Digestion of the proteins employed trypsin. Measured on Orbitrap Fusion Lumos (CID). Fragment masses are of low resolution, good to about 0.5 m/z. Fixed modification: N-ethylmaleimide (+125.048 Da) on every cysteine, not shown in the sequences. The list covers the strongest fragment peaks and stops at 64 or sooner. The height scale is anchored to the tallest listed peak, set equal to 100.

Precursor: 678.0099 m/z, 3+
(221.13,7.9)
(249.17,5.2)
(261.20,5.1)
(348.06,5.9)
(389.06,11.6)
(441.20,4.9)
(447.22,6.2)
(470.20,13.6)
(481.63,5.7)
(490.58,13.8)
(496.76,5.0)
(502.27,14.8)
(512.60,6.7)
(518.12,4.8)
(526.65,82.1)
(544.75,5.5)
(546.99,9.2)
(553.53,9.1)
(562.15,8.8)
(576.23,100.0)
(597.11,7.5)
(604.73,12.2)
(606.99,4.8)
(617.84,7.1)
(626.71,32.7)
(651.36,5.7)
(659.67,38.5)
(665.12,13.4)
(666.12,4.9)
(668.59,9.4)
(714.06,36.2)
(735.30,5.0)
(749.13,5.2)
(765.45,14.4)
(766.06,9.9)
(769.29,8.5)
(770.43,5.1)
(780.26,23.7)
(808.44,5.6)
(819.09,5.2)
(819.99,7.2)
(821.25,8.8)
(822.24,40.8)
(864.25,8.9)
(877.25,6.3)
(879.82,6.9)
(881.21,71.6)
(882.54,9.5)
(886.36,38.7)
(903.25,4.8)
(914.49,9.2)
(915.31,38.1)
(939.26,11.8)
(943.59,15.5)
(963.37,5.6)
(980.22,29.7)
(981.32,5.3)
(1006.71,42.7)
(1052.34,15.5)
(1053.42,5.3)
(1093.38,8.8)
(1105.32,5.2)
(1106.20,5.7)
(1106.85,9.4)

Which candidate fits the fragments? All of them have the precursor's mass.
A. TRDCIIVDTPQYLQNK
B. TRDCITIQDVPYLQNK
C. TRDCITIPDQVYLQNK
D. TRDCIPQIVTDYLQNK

Choose D, TRDCIPQIVTDYLQNK. Match counts for b and y ions: 13 for A, 10 for B, 11 for C and 23 for D.

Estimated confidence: 0.99
Ion assignments:
389.06	y3
441.20	y7++
470.20	b7++
490.58	y8++
502.27	y4
526.65	b8++
546.99	y9++
576.23	b9++
626.71	b10++
659.67	y11++
665.12	y5
666.12	y5 iso1
714.06	b5
766.06	b12++
780.26	y6
821.25	y13-H2O++
822.24	b13++
864.25	y7-NH3
881.21	y7
886.36	b14++
939.26	b7
943.59	b15++
980.22	y8
981.32	y8 iso1
1052.34	b8
1053.42	b8 iso1
1093.38	y9